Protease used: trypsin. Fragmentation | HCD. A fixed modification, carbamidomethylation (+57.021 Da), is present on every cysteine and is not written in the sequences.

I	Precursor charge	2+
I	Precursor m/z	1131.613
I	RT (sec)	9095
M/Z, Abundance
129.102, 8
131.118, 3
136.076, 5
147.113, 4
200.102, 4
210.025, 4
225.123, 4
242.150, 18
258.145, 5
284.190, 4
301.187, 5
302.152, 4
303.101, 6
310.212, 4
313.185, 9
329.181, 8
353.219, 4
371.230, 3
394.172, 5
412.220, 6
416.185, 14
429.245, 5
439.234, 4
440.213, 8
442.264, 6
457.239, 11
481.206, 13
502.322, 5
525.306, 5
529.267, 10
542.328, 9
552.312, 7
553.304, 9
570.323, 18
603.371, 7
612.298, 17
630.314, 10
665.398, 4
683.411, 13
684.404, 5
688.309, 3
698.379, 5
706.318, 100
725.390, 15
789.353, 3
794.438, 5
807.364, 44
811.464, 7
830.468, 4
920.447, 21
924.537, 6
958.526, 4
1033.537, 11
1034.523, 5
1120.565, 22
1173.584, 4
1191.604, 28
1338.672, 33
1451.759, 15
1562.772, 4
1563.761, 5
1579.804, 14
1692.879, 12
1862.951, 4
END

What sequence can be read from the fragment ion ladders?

The precursor sits at m/z 1131.613 with charge 2+, so the neutral mass is 2261.211 Da.

y series | from C-terminus | start H2O + H+ (19.018):
y1 147.113: +128.095 = K
y3 394.172: +247.059 = a mass that would fit C(+57.02) + S
y4 481.206: +87.034 = S
y6 706.318: +225.112 = a mass that would fit P + Q
y7 807.364: +101.046 = T
y8 920.447: +113.083 = L/I
y9 1033.537: +113.090 = L/I
y10 1120.565: +87.028 = S
y11 1191.604: +71.039 = A
y12 1338.672: +147.068 = F
y13 1451.759: +113.087 = L/I
y14 1579.804: +128.045 = Q
y15 1692.879: +113.075 = L/I
Last y -> MH+ (whole peptide): 569.34 = a gap that this step does not resolve

b series from the N-terminal end, starting value H+ (1.007):
b2 242.150: +241.143 = a mass that would fit L/I + Q
b3 313.185: +71.035 = A
b5 457.239: +144.054 = a mass that would fit G + S
b6 570.323: +113.084 = L/I
b7 683.411: +113.088 = L/I
b8 811.464: +128.053 = Q
b9 924.537: +113.073 = L/I

So far the sequence reads <241.143>A<144.054>LLQLFASLLT<225.112>S<247.059>K, with masses in place of the unread parts. L is written for L/I.

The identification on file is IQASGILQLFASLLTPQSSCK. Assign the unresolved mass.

241.143 Da is IQ, whose residues add up to 241.143.
144.054 Da is SG, whose residues add up to 144.053.
225.112 Da is PQ, whose residues add up to 225.111.
247.059 Da is SC[Carbamidomethyl], whose residues add up to 247.063.
The whole peptide comes to 2261.209 Da, against 2261.211 measured.

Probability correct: 0.99
Peaks accounted for: y_1-H2O (129.102); y_1 (147.113); internal QA (200.102); b_2-NH3 (225.123); b_2 (242.150); internal SGI (258.145); b_3 (313.185); internal ASGI (329.181); internal SGIL (371.230); y_3 (394.172); a_5 (429.245); b_5-H2O (439.234); b_5-NH3 (440.213); b_5 (457.239); y_4 (481.206); a_6 (542.328); b_6-H2O (552.312); b_6-NH3 (553.304); b_6 (570.323); b_7-H2O (665.398); b_7 (683.411); y_6-H2O (688.309); y_6 (706.318); y_7-H2O (789.353); b_8-NH3 (794.438); y_7 (807.364); b_8 (811.464); y_8 (920.447); b_9 (924.537); y_9 (1033.537); y_10 (1120.565); y_11-H2O (1173.584); y_11 (1191.604); y_12 (1338.672); y_13 (1451.759); y_14-NH3 (1562.772); y_14 (1579.804); y_15 (1692.879)